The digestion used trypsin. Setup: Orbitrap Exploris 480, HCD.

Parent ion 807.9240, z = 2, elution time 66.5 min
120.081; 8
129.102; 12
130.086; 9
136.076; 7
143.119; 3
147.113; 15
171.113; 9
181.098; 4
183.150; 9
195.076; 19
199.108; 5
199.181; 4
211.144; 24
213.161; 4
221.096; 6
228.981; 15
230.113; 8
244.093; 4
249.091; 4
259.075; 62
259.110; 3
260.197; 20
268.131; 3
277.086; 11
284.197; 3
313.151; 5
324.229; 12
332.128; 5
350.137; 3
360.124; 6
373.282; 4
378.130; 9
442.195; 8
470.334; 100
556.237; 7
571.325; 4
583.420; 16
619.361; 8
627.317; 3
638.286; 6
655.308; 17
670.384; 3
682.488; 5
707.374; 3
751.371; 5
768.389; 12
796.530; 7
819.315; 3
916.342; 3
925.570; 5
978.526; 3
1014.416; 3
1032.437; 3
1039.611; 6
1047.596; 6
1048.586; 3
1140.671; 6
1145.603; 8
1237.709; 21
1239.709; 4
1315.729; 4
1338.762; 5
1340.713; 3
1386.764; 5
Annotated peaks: {"y1+ +K": 147.11, "y2+ +I": 260.20, "y3+ +L": 373.28, "y4+ +P": 470.33, "y5+ +I": 583.42, "y6+ +V": 682.49, "y7+ +N": 796.53, "y8+ +E": 925.57, "y9+ +N": 1039.61, "y10+ +T": 1140.67, "y11+ +P": 1237.71, "y11++": 619.36, "y12+ +T": 1338.76, "b2+ +[Acetyl]-SM[Oxidation]": 277.09, "b3+ +T": 378.13, "b7+": 819.32, "b9+ +NV": 1032.44, "y1-H2O+": 129.10, "y1-NH3+": 130.09, "b2-H2O+": 259.08, "b3-H2O+": 360.12, "b8-NH3+": 916.34, "b9-H2O+": 1014.42, "a2+": 249.09, "a3+": 350.14, "internal TP-CO": 171.11, "internal TP-H2O": 181.10, "internal IP-CO": 183.15, "internal TP": 199.11, "internal IP": 211.14, "internal VI": 213.16, "internal NE": 244.09, "internal PTN": 313.15, "internal IPL": 324.23, "internal PTNE": 442.20, "internal PTNEN": 556.24, "internal PTNENV": 655.31}
Peptide call: [Acetyl]-SM[Oxidation]TPTNENVIPLIK
Certainty: almost certain, 99%
Elemental formula: C70H119N17O24S
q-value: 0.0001
Measured neutral mass: 1613.833 Da